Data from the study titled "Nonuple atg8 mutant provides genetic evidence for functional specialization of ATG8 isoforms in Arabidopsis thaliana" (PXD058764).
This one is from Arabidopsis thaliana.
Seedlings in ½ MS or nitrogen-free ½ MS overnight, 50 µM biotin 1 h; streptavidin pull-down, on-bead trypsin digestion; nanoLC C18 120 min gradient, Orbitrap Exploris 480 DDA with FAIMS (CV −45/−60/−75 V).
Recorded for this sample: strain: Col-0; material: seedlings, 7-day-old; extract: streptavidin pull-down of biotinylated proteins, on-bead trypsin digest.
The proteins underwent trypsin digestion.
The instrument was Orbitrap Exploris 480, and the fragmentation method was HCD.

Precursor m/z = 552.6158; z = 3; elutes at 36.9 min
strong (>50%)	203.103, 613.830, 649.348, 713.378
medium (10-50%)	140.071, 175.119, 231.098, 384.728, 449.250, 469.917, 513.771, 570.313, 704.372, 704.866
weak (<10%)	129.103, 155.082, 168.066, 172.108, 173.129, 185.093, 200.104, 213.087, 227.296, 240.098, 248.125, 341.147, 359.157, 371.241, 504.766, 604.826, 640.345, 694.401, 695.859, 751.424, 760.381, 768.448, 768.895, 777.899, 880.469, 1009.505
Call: TEQASIEEGPSRPVR
P(correct): 99%
PTMs: none | Elemental formula: C68H114N22O26 | Calculated monoisotopic mass: 1654.8275 Da | Precursor neutral mass: 1654.826 Da | Stretches of unproven order: G9-R12, P13-V14
Peak labels:
int. GP	155.082
int. QA-CO	172.108
y1	175.119
int. PS	185.093
int. QA	200.104
a2	203.103
b2-H2O	213.087
b2	231.098
b3-H2O	341.147
b3	359.157
y3	371.241
y7++	384.728
y8++	449.250
y9-H2O++	504.766
y9++	513.771
y10++	570.313
y11-H2O++	604.826
y11++	613.830
y12-H2O++	640.345
y12++	649.348
y6-NH3	694.401
y13-H2O++	704.372
y13-NH3++	704.866
y13++	713.378
y7-NH3	751.424
y7	768.448
y14-H2O++	768.895
y14++	777.899
y8-NH3	880.469
y9-NH3	1009.505